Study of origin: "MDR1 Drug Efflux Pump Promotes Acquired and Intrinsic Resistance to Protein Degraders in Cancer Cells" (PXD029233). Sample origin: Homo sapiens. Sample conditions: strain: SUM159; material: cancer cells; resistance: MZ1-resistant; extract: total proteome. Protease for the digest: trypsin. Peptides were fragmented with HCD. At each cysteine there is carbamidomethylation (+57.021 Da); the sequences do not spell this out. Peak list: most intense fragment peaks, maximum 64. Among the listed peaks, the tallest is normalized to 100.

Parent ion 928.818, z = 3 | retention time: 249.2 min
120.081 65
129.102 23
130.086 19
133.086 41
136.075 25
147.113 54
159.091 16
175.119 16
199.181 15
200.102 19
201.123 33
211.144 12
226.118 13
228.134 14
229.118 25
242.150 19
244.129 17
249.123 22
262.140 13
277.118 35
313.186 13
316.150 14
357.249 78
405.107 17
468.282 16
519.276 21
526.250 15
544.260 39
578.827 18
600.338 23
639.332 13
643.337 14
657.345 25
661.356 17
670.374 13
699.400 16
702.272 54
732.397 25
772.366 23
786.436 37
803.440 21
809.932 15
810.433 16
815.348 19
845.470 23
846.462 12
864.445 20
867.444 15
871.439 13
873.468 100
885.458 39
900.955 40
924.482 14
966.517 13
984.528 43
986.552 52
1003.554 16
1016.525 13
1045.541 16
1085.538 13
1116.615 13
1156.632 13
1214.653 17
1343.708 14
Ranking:
  N[+0.9840]LSDLIDLVPSLCEDLLSSVDQPLK [confident]
Formula: C121H202N28O44S; Calculated monoisotopic mass: 2783.4150 Da; Backbone bonds with an ion: 16 of 24; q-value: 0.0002; Protein match: F-actin-capping protein subunit beta (CAPZB, P47756); Position in protein: 24-48; Order not fixed by the main ion series: N1-L2, D4-L5, P10-C13, D15-L16, D21-Q22, P23-L24
Labelled peaks:
120.081 65 ?
129.102 23 y1-H2O
130.086 19 y1-NH3
133.086 41 ?
136.075 25 ?
147.113 54 y1
159.091 16 ?
175.119 16 ?
199.181 15 ?
200.102 19 ?
201.123 33 a2
211.144 12 int(PL)
226.118 13 int(QP)
228.134 14 ?
229.118 25 b2
242.150 19 ?
244.129 17 ?
249.123 22 ?
262.140 13 ?
277.118 35 ?
313.186 13 ?
316.150 14 b3
357.249 78 y3
405.107 17 int(CED)
468.282 16 y4-NH3
519.276 21 ?
526.250 15 b5-H2O
544.260 39 b5
578.827 18 ?
600.338 23 y5
639.332 13 b6-H2O
643.337 14 ?
657.345 25 b6
661.356 17 ?
670.374 13 ?
699.400 16 y6
702.272 54 int(PSLCED)
732.397 25 ?
772.366 23 b7
786.436 37 y7
803.440 21 ?
809.932 15 ?
810.433 16 ?
815.348 19 ?
845.470 23 ?
846.462 12 ?
864.445 20 ?
867.444 15 b8-H2O
871.439 13 ?
873.468 100 y8
885.458 39 b8
900.955 40 y16++
924.482 14 ?
966.517 13 b9-H2O
984.528 43 b9
986.552 52 y9
1003.554 16 ?
1016.525 13 ?
1045.541 16 ?
1085.538 13 ?
1116.615 13 ?
1156.632 13 ?
1214.653 17 y11
1343.708 14 y12